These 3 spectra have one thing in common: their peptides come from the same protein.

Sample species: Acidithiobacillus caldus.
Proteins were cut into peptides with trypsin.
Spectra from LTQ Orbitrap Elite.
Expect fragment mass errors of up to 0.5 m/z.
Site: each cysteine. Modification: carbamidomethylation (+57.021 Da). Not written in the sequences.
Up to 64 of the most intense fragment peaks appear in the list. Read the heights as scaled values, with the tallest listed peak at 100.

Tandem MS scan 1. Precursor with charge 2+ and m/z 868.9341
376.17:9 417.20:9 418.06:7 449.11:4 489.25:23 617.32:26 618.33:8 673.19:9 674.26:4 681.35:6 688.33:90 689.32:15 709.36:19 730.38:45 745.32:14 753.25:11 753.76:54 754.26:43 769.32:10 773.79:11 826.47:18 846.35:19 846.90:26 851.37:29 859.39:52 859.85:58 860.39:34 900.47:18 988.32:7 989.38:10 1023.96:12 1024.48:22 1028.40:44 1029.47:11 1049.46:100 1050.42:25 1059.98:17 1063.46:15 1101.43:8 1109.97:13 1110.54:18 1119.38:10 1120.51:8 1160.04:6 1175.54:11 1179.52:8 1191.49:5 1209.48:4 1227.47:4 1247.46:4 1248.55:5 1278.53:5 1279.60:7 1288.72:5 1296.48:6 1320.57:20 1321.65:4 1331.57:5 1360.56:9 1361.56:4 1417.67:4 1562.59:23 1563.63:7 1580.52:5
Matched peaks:
y3 +LER: 417.20
y5 +AE: 617.32
y6 +A: 688.33
y9 +PQD: 1028.40
y10 +F: 1175.54
y11 +L: 1288.72
y12 +E: 1417.67
b3 +YRE: 449.11
b5 +LF: 709.36
b8 +PQD: 1049.46
b9 +A: 1120.51
b10 +A: 1191.49
b11 +E: 1320.57
b13 +LE: 1562.59
a5: 681.35
precursor-H2O++: 859.85
y5 iso1: 618.33
y6 iso1: 689.32
y9 iso1: 1029.47
b8 iso1: 1050.42
b11 iso1: 1321.65
b13 iso1: 1563.63
ID: YRELFPQDAAELER (0.99)

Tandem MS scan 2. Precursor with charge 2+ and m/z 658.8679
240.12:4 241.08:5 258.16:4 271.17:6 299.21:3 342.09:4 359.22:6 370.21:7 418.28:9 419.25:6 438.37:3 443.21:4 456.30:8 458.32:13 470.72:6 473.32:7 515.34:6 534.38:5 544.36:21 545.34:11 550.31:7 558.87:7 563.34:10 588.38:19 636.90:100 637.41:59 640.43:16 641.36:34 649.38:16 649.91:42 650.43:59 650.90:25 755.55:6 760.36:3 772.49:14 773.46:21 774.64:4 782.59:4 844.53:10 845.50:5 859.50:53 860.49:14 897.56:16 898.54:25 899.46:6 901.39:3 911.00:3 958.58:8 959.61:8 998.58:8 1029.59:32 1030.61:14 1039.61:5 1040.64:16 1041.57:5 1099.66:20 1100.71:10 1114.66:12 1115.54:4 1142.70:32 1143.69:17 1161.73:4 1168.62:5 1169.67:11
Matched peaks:
y3 +AIR: 359.22
y4 +N: 473.32
y5 +A: 544.36
y7 +DL: 772.49
y8 +S: 859.50
y10++ +TR: 558.87
b4: 458.32
b5 +S: 545.34
b7 +DL: 773.46
b8 +A: 844.53
b9 +N: 958.58
b10 +A: 1029.59
b11 +I: 1142.70
y2-NH3: 271.17
y4-NH3: 456.30
y6-NH3: 640.43
y9-NH3: 998.58
y10-NH3: 1099.66
a11: 1114.66
precursor-H2O++: 649.91
b7 iso1: 774.64
b8 iso1: 845.50
y8 iso1: 860.49
b10 iso1: 1030.61
y10-NH3 iso1: 1100.71
b11 iso1: 1143.69
ID: TVTRSDLANAIR (0.98)

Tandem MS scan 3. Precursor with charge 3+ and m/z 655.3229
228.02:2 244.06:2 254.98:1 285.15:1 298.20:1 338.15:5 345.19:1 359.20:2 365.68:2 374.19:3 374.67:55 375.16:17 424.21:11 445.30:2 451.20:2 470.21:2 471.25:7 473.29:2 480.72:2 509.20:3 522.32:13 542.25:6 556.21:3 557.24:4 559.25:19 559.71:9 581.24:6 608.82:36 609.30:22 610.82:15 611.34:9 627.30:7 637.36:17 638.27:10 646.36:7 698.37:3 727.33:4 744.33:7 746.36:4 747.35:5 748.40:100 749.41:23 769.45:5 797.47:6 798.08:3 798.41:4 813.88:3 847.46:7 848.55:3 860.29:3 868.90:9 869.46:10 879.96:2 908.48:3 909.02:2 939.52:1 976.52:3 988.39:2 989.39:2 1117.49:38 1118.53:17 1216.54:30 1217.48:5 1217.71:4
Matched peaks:
y2 +YR: 338.15
y3 +I: 451.20
y4 +A: 522.32
y6 +PE: 748.40
y6++: 374.67
y7 +V: 847.46
y7++: 424.21
y8 +E: 976.52
y10++ +PF: 610.82
y13++ +SGE: 747.35
y15++ +GW: 868.90
b2 +NL: 228.02
b3 +G: 285.15
b4 +W: 471.25
b7 +SGE: 744.33
b9 +PF: 988.39
b10 +E: 1117.49
b10++: 559.25
b11 +V: 1216.54
b11++: 608.82
b15++: 813.88
b7-NH3: 727.33
y6 iso1: 749.41
y7 iso1: 848.55
b9 iso1: 989.39
b10 iso1: 1118.53
b11 iso1: 1217.48
ID: NLGWSGEPFEVPEAIYR (0.99)

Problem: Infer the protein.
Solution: Transketolase (BAE27_14770, A0A1E7YWH2).

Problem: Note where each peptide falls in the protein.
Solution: TVTRSDLANAIR (2-13), NLGWSGEPFEVPEAIYR (277-293), YRELFPQDAAELER (315-328).

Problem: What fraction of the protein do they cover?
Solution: The peptides cover 43 of the 665 residues, i.e. 6%.